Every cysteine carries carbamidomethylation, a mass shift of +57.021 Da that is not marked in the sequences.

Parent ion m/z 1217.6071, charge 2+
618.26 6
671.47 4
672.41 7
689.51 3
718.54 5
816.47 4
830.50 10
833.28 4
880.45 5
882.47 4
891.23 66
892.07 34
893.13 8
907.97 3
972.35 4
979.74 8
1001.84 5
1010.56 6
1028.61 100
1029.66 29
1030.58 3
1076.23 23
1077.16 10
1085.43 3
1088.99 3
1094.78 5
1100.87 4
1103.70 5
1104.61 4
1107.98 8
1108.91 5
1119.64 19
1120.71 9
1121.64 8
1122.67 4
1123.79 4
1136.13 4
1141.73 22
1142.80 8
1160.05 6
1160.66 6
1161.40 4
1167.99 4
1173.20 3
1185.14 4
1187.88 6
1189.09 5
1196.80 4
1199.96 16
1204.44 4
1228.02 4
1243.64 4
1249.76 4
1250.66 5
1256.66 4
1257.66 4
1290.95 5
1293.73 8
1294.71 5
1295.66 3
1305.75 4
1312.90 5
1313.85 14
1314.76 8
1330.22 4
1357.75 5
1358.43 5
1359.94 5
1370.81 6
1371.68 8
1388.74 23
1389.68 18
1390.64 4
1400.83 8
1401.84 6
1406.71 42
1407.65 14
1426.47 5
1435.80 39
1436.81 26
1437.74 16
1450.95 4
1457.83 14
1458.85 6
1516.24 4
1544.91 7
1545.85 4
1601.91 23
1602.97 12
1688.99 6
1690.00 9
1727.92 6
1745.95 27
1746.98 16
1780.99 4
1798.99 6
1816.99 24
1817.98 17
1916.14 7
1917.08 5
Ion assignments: b7-H2O = 671.47, b7 = 689.51, a8 = 718.54, b9-NH3 = 816.47, y8 = 830.50, y10 = 1028.61, y10 isotope = 1029.66, b13 = 1121.64, b13 isotope = 1122.67, y11 = 1141.73, y11 isotope = 1142.80, b14-H2O = 1160.66, y12 = 1256.66, y12 isotope = 1257.66, b15 = 1293.73, b15 isotope = 1294.71, y13 = 1313.85, y13 isotope = 1314.76, b16-H2O = 1388.74, y14 = 1400.83, y14 isotope = 1401.84, b16 = 1406.71, b16 isotope = 1407.65, y15 = 1457.83, y15 isotope = 1458.85, y16 = 1544.91, y16 isotope = 1545.85, y17 = 1601.91, y17 isotope = 1602.97, y18 = 1688.99, y19-H2O = 1727.92, y19 = 1745.95, y19 isotope = 1746.98, y20-H2O = 1798.99, y20 = 1816.99, y20 isotope = 1817.98, y21 = 1916.14, y21 isotope = 1917.08
Matches: {"FVNSAVAGSGSGSGDLPTGTQQVVAK": "99%"}
Chemical formula: C103H168N30O38 | Mass error: -5.7 ppm | Cleavages seen: 13 of 25 | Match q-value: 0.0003 | Protein: K Homology domain-containing protein (CHLRE_16g672750v5, A8J3F8) | Protein positions: 21-46 | Species: Chlamydomonas reinhardtii | Observed mass: 2433.200 Da

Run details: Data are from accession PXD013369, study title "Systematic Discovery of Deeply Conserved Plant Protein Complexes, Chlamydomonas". Taxonomy: Chlamydomonas reinhardtii. Recorded for this sample: run type: fraction series; strain: UTEX 2337 (cell wall-less); material: whole cells; extract: nuclear extract (CelLytic PN kit); method: size exclusion fractionation (BioSep-SEC-s4000), Orbitrap Fusion; fraction: 34. enzyme=trypsin. Fragments were measured at unit resolution, so match them within 0.5 m/z.